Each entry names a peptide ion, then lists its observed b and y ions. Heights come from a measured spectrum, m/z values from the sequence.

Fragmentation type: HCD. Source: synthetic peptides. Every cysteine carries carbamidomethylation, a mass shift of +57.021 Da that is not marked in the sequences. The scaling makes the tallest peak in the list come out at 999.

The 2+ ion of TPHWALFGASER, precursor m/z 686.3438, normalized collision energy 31
175.1190 <114> = y1
199.1077 <42> = b2
304.1616 <8> = y2
336.1666 <179> = b3
391.1936 <17> = y3
462.2307 <26> = y4
518.7642 <11> = y9^2+
519.2521 <142> = y5
522.2460 <36> = b4
587.2936 <880> = y10^2+
593.2831 <16> = b5
635.8200 <85> = y11^2+
666.3206 <244> = y6
706.3671 <16> = b6
779.4046 <281> = y7
850.4418 <999> = y8
853.4355 <7> = b7
981.4941 <7> = b9
1036.5210 <813> = y9
1173.5800 <150> = y10
1270.6327 <5> = y11

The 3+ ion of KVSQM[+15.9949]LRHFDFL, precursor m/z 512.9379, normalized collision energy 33
132.1019 <835> = y1
228.1707 <84> = b2
279.1703 <492> = y2
315.2027 <25> = b3
394.1973 <22> = y3
430.2446 <25> = b7^2+
443.2613 <12> = b4
474.2585 <8> = y7^2+
498.7740 <175> = b8^2+
547.7762 <12> = y8^2+
572.3082 <82> = b9^2+
590.2966 <54> = b5
611.8055 <8> = y9^2+
629.8217 <999> = b10^2+
655.3215 <149> = y10^2+
678.3246 <22> = y5
703.3559 <159> = b11^2+
704.8557 <100> = y11^2+
834.4257 <15> = y6
859.4818 <14> = b7
947.5098 <9> = y7
1094.5452 <8> = y8

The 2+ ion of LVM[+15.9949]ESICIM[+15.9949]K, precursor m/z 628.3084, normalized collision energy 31
147.1128 <174> = y1
213.1598 <739> = b2
294.1482 <518> = y2
360.1952 <386> = b3
407.2323 <255> = y3
489.2378 <71> = b4
522.2321 <527> = y8^2+
567.2629 <611> = y4
571.7664 <168> = y9^2+
576.2698 <76> = b5
680.3470 <334> = y5
689.3538 <12> = b6
767.3790 <903> = y6
849.3845 <20> = b7
896.4216 <951> = y7
1043.4570 <999> = y8
1142.5254 <83> = y9

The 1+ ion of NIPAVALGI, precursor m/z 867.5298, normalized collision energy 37
132.1019 <38> = y1
189.1234 <244> = y2
228.1343 <999> = b2
302.2074 <177> = y3
325.1870 <346> = b3
373.2445 <46> = y4
396.2242 <305> = b4
472.3130 <37> = y5
495.2926 <181> = b5
566.3297 <309> = b6
640.4028 <87> = y7
679.4138 <42> = b7

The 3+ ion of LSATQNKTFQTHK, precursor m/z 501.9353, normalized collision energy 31
147.1128 <163> = y1
201.1234 <327> = b2
284.1717 <57> = y2
566.2989 <67> = y9^2+
616.8228 <170> = y10^2+
652.3413 <443> = y11^2+
660.3464 <68> = y5
695.8573 <999> = y12^2+
761.3940 <114> = y6

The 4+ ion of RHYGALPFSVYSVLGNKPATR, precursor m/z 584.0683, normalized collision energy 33
175.1190 <236> = y1
229.1190 <130> = b3^2+
257.6297 <202> = b4^2+
276.1666 <53> = y2
293.1483 <252> = b5^2+
349.6903 <148> = b6^2+
398.2166 <105> = b7^2+
428.7536 <155> = y8^2+
431.2242 <81> = b11^3+
444.2565 <442> = y4
457.2306 <61> = b3
478.2878 <131> = y9^2+
514.2521 <107> = b4
515.2668 <80> = b9^2+
521.8038 <212> = y10^2+
545.9666 <122> = y15^3+
585.2892 <866> = b5
603.3355 <489> = y11^2+
652.8697 <124> = y12^2+
686.3944 <95> = y6
696.3857 <471> = y13^2+
698.3733 <999> = b6
726.3882 <104> = y20^3+
743.4158 <546> = y7
769.9199 <399> = y14^2+
818.4463 <281> = y15^2+
856.4999 <409> = y8
955.5684 <97> = y9
1042.6003 <222> = y10
1205.6637 <96> = y11

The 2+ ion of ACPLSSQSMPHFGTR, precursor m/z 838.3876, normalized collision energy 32
175.1190 <173> = y1
232.0750 <362> = b2
480.2565 <152> = y4
674.3273 <85> = y12^2+
714.3682 <999> = y6
722.8537 <564> = y13^2+
845.4087 <310> = y7
932.4407 <261> = y8
1147.5312 <378> = y10
1234.5634 <560> = y11
1444.7002 <410> = y13

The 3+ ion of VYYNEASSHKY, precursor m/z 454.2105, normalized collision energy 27
182.0812 <56> = y1
263.1390 <167> = b2
310.1761 <123> = y2
311.1532 <18> = y5^2+
346.6718 <29> = y6^2+
411.1931 <22> = y7^2+
426.2024 <16> = b3
447.2350 <81> = y3
468.2145 <230> = y8^2+
534.2671 <129> = y4
540.2453 <41> = b4
549.7462 <999> = y9^2+
621.2991 <327> = y5
631.2778 <697> = y10^2+
669.2878 <51> = b5
692.3362 <313> = y6
821.3788 <263> = y7
935.4218 <391> = y8
1098.4851 <54> = y9

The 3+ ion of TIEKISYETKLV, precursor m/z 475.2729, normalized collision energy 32
118.0863 <447> = y1
215.1390 <999> = b2
231.1703 <720> = y2
344.1816 <301> = b3
359.2653 <477> = y3
460.3130 <635> = y4
472.2766 <346> = b4
540.8186 <323> = y9^2+
589.3555 <527> = y5
605.3399 <487> = y10^2+
672.3926 <186> = b6
752.4189 <341> = y6
835.4560 <582> = b7
839.4509 <844> = y7
952.5350 <394> = y8
964.4986 <130> = b8

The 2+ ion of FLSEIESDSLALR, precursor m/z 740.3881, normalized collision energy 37
175.1190 <381> = y1
261.1598 <461> = b2
288.2030 <69> = y2
348.1918 <96> = b3
359.2401 <81> = y3
559.3562 <658> = y5
674.3832 <162> = y6
761.4152 <686> = y7
890.4578 <961> = y8
1003.5419 <705> = y9
1132.5845 <237> = y10
1219.6165 <999> = y11
1332.7006 <85> = y12